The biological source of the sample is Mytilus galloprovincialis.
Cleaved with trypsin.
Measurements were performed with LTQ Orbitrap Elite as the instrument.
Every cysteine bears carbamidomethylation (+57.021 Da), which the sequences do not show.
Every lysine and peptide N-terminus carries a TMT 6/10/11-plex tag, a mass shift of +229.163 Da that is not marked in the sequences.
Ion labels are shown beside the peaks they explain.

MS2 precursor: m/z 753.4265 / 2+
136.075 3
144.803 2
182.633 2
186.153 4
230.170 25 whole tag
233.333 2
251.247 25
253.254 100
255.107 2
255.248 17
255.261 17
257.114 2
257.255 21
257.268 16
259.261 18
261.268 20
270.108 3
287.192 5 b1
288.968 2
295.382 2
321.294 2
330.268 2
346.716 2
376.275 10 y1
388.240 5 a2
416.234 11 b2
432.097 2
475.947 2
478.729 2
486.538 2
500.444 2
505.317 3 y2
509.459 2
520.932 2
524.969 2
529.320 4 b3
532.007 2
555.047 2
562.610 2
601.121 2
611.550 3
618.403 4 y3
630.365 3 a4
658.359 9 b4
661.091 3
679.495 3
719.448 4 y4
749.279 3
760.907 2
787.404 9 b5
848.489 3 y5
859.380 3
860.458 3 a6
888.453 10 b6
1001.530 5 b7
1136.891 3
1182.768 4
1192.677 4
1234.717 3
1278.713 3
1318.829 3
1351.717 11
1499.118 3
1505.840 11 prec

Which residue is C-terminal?
K, that is, lysine.

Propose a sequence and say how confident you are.
GELEETIEK [99%]